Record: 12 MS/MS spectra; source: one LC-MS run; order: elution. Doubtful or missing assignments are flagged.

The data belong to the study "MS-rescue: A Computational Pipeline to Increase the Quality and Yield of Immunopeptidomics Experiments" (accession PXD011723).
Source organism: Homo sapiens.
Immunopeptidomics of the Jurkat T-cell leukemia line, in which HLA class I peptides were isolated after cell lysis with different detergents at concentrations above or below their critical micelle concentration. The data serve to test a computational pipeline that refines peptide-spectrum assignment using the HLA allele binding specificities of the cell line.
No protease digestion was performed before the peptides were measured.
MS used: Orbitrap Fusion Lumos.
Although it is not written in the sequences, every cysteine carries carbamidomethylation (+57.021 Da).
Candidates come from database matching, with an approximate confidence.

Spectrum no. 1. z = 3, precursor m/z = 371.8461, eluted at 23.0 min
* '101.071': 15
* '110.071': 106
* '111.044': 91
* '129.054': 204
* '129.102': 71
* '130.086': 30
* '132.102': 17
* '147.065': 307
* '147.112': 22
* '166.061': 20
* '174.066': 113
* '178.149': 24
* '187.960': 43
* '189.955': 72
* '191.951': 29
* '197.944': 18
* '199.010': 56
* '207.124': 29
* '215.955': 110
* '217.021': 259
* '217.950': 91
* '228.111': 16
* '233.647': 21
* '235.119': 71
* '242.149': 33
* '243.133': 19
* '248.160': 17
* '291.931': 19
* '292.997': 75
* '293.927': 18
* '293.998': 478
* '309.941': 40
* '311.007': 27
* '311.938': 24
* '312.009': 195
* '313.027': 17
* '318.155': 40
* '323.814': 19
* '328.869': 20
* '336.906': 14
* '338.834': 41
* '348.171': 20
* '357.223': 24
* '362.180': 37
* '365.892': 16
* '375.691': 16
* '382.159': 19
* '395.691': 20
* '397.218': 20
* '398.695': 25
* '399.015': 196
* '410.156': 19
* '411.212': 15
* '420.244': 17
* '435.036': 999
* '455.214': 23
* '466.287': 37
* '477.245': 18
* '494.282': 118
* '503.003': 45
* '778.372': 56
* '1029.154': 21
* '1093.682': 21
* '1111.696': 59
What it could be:
- M[Oxidation]PHHTPHQL [probable]
Annotation: 101.071: imm. Q, 110.071: imm. H, 132.102: y1, 242.149: y2-H2O, 243.133: y2-NH3, 318.155: b3-CH4SO, 382.159: b3, 397.218: y3, 455.214: b4-CH4SO, 477.245: y4-NH3, 494.282: y4

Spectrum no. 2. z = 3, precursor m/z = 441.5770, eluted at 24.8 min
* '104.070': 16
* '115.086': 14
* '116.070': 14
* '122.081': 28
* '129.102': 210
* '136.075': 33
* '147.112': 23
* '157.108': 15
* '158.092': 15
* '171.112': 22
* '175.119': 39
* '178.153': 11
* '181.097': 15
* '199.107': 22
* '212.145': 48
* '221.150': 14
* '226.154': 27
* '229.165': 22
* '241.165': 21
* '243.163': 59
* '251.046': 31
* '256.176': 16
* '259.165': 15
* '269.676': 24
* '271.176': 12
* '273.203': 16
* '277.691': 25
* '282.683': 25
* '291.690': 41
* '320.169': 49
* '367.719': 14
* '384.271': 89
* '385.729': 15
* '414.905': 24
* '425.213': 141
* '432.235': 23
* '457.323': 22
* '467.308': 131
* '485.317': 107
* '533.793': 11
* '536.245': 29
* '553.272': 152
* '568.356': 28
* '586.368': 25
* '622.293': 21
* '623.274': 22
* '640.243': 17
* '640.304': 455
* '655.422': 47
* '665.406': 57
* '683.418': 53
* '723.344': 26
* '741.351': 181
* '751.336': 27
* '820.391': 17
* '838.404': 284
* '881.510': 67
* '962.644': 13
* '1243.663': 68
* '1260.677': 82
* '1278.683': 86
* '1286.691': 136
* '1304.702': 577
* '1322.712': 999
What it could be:
- RVKTPTSQSYR [secure]
Annotation: 136.075: imm. Y, 157.108: y1-H2O, 158.092: y1-NH3, 171.112: int(TP-CO), 175.119: y1, 181.097: int(TP-H2O), 199.107: int(TP), 243.163: b4 2+, 256.176: b2, 282.683: b5-H2O 2+, 291.690: b5 2+, 320.169: y2-H2O, 384.271: b3, 385.729: b7 2+, 425.213: y3, 457.323: a4, 467.308: b4-H2O, 485.317: b4, 536.245: y4-NH3, 553.272: y4, 622.293: y5-H2O, 623.274: y5-NH3, 640.304: y5, 655.422: a6, 665.406: b6-H2O, 683.418: b6, 723.344: y6-H2O, 741.351: y6, 820.391: y7-H2O, 838.404: y7, 1322.712: precursor

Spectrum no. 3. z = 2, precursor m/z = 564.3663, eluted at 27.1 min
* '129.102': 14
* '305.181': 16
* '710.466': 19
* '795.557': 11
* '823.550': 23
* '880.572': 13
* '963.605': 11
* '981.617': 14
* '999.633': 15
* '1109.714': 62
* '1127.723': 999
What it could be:
- RVNKVIIGTK [probable]
Annotation: 129.102: y1-H2O, 305.181: y3, 710.466: b6, 795.557: a7, 823.550: b7, 880.572: b8, 963.605: b9-H2O, 981.617: b9, 1127.723: precursor

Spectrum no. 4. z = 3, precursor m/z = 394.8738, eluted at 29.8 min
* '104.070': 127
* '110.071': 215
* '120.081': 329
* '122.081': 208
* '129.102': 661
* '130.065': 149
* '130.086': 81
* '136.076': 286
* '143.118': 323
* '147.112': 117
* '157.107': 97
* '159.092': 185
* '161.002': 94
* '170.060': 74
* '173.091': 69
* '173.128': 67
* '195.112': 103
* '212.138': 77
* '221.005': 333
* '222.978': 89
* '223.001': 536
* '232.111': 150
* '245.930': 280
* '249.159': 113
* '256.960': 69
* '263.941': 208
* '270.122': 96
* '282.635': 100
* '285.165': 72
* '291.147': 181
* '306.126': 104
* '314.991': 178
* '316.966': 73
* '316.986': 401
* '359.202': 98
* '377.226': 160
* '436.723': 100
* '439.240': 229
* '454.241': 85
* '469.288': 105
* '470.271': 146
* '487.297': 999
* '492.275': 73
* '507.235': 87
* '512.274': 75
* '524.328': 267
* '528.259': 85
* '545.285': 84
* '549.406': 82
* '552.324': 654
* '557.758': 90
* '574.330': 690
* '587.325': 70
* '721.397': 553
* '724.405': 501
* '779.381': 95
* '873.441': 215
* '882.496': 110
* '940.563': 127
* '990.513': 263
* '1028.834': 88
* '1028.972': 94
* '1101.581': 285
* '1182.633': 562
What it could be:
- KM[Oxidation]WFSPRSK [secure]
Annotation: 120.081: imm. F, 129.102: y1-H2O, 130.086: y1-NH3, 147.112: y1, 159.092: imm. W, 212.138: b2-CH4SO, 454.241: y7 2+, 469.288: y4-H2O, 470.271: y4-NH3, 487.297: y4, 545.285: b4-CH4SO, 574.330: y5, 721.397: y6, 990.513: y8-CH4SO

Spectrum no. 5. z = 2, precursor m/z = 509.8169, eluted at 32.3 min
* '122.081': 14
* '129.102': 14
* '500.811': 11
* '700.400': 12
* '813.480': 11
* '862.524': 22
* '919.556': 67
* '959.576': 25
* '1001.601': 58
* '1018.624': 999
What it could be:
- RPHRGILAV [uncertain]
Annotation: 500.811: precursor-H2O 2+, 700.400: b6-NH3, 813.480: b7-NH3, 862.524: y8, 1018.624: precursor

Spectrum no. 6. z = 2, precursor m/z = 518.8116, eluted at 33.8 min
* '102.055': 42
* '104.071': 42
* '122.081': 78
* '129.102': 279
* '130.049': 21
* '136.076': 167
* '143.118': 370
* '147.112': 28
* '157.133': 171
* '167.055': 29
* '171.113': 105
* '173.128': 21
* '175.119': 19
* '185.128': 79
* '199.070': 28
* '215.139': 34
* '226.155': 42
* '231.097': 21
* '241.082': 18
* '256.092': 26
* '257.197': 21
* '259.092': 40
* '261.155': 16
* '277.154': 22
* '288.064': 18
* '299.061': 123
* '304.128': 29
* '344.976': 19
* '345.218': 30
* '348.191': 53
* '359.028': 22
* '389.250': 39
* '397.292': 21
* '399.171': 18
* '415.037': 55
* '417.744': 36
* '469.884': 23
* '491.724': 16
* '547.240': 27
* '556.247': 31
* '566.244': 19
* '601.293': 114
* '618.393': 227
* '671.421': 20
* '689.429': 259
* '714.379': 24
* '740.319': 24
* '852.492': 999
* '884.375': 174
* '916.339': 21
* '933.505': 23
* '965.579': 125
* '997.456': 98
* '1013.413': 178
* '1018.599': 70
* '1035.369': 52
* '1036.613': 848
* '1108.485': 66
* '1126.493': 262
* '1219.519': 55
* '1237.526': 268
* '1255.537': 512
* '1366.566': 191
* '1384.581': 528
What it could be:
- ALYATKTLR [secure]
Annotation: 136.076: imm. Y, 157.133: a2, 175.119: y1, 185.128: b2, 345.218: y6 2+, 348.191: b3, 389.250: y3, 417.744: y7-H2O 2+, 618.393: y5, 671.421: y6-H2O, 689.429: y6, 852.492: y7, 965.579: y8, 1036.613: precursor

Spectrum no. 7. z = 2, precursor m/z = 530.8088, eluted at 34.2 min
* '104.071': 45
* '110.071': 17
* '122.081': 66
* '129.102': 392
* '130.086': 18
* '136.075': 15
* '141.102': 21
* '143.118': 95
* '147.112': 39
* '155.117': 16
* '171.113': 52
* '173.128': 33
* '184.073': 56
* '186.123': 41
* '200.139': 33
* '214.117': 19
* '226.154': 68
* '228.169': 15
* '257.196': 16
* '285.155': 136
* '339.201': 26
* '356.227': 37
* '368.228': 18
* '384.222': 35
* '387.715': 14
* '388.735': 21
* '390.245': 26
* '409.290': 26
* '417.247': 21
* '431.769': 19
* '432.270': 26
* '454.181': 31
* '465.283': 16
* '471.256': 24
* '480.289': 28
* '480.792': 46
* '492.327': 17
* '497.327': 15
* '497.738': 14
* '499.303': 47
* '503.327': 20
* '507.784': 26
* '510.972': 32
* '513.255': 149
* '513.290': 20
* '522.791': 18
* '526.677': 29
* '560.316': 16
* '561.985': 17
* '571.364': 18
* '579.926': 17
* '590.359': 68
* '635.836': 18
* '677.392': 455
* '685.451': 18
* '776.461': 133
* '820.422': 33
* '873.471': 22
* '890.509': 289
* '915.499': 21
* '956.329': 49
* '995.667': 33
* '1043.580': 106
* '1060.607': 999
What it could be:
- GLNVSSISRK [secure]
Annotation: 129.102: y1-H2O, 130.086: y1-NH3, 143.118: a2, 147.112: y1, 171.113: b2, 285.155: b3, 339.201: y6 2+, 356.227: a4, 384.222: b4, 388.735: y7 2+, 390.245: y3, 471.256: b5, 503.327: y4, 590.359: y5, 677.392: y6, 776.461: y7, 873.471: y8-NH3, 890.509: y8, 1060.607: precursor

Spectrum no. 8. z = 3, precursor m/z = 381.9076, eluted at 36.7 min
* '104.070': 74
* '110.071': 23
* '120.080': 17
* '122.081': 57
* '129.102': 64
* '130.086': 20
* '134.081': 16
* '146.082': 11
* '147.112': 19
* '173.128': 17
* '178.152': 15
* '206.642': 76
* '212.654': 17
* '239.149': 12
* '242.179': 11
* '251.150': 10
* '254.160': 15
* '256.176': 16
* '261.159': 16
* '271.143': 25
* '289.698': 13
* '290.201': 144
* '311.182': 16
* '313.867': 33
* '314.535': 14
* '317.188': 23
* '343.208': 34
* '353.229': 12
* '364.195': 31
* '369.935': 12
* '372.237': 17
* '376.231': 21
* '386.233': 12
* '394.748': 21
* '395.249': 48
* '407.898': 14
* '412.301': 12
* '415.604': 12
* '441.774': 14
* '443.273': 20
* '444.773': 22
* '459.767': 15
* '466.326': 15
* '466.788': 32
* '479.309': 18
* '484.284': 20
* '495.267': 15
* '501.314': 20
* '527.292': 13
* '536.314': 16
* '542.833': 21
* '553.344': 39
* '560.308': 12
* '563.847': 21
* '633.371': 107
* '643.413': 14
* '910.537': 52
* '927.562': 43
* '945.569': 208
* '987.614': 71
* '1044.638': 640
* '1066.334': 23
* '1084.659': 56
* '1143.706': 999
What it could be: no peptide assigned

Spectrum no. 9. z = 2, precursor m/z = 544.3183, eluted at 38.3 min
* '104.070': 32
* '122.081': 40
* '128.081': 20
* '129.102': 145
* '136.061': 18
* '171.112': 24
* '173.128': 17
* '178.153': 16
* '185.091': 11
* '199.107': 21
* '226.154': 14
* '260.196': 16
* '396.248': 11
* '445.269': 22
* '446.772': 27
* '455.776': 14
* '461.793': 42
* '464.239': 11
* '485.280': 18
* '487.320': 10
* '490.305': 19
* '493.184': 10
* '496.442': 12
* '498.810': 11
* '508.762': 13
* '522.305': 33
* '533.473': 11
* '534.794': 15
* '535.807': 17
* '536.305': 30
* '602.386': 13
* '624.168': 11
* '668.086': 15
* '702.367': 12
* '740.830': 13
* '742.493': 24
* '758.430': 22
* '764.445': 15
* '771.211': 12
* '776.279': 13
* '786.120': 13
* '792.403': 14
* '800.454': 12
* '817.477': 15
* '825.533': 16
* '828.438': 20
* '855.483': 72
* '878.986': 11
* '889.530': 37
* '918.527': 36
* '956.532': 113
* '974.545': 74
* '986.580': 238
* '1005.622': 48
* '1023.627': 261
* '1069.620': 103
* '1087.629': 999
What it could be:
- TPM[Oxidation]VRINKI [secure]
Annotation: 171.112: a2, 199.107: b2, 260.196: y2, 445.269: y7 2+, 485.280: y8-NH3 2+, 487.320: y4, 535.807: precursor-NH3 2+, 742.493: y6, 764.445: b7-CH4SO, 825.533: y7-CH4SO, 828.438: b7, 889.530: y7, 956.532: b8, 986.580: y8, 1087.629: precursor

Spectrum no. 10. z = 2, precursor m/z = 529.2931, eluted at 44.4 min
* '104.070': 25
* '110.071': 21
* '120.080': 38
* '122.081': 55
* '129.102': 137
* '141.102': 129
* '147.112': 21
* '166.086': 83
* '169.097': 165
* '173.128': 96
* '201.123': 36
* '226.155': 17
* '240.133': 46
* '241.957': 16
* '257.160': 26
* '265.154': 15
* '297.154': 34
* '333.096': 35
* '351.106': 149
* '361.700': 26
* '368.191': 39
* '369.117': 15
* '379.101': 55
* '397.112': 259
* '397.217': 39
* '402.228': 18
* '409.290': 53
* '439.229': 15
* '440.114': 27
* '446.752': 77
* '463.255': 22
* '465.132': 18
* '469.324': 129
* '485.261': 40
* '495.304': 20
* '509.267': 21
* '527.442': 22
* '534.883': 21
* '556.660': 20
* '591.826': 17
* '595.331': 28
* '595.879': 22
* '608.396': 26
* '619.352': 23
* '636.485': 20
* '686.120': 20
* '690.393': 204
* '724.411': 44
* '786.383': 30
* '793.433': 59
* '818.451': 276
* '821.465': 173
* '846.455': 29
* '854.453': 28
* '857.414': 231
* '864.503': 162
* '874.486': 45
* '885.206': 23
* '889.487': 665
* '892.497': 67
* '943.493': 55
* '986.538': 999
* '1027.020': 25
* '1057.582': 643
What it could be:
- APAQARPTVF [secure]
Annotation: 120.080: imm. F, 141.102: a2, 166.086: y1, 169.097: b2, 173.128: int(TV-CO), 201.123: int(TV), 240.133: b3, 265.154: y2, 297.154: int(PAQ), 368.191: b4, 397.217: b8 2+, 439.229: b5, 446.752: b9 2+, 463.255: y4, 485.261: y9-NH3 2+, 595.331: b6, 619.352: y5, 690.393: y6, 793.433: b8, 818.451: y7, 864.503: a9, 874.486: b9-H2O, 889.487: y8, 892.497: b9, 986.538: y9, 1057.582: precursor

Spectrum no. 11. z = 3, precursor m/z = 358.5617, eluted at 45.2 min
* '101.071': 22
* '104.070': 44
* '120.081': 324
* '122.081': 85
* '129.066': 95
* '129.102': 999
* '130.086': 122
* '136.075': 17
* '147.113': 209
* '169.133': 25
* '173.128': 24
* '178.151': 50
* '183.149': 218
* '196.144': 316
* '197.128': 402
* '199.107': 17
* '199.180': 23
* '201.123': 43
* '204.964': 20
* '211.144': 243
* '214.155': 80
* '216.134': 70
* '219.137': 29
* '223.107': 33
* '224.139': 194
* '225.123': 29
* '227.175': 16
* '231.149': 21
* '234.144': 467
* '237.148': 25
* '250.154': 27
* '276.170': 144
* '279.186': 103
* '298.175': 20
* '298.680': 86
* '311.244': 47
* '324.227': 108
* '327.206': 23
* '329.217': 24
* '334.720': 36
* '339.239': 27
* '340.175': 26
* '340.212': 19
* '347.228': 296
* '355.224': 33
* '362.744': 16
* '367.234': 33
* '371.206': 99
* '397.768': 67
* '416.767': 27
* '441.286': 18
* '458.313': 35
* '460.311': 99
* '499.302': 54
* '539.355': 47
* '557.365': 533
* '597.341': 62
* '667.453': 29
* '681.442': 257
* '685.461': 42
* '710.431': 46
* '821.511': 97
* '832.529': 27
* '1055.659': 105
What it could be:
- QIFKPIISK [secure]
Annotation: 101.071: a1, 120.081: imm. F, 129.102: y1-H2O, 130.086: y1-NH3, 147.113: y1, 173.128: int(IS-CO), 183.149: int(PI-CO), 199.180: int(II-CO), 201.123: int(IS), 211.144: int(PI), 214.155: a2, 216.134: y2-H2O, 224.139: b2-H2O, 225.123: b2-NH3, 227.175: int(II), 234.144: y2, 250.154: b4-H2O 2+, 276.170: int(FK), 279.186: y5 2+, 298.680: b5-H2O 2+, 324.227: int(PII), 329.217: y3-H2O, 334.720: y6-NH3 2+, 339.239: int(KPI), 347.228: y3, 355.224: b6-H2O 2+, 371.206: b3-H2O, 416.767: y7 2+, 460.311: y4, 499.302: b4-H2O, 539.355: y5-H2O, 557.365: y5, 597.341: b5-NH3, 667.453: y6-H2O, 685.461: y6, 832.529: y7

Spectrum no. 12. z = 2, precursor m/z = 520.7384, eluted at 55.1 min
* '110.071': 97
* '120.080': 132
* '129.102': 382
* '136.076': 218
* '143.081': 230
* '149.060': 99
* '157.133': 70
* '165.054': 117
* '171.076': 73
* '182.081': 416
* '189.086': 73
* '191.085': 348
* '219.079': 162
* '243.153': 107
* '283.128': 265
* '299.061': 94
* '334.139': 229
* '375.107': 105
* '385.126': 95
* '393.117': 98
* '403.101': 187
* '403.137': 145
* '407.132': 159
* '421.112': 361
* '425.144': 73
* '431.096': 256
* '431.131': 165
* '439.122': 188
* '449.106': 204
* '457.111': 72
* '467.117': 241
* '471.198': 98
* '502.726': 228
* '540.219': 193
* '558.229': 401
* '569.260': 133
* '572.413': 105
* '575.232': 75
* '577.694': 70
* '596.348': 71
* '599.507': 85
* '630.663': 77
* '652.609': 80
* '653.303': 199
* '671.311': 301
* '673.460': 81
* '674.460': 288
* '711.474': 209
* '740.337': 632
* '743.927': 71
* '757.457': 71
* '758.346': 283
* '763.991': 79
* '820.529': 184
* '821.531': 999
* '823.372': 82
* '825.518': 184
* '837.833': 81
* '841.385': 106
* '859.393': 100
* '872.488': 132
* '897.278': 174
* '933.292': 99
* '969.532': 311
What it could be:
- HFDASLSTY [secure]
Annotation: 110.071: imm. H, 120.080: imm. F, 136.076: imm. Y, 182.081: y1, 283.128: y2, 334.139: int(FDA), 471.198: b4, 540.219: b5-H2O, 558.229: b5, 653.303: b6-H2O, 671.311: b6, 740.337: b7-H2O, 758.346: b7, 841.385: b8-H2O, 859.393: b8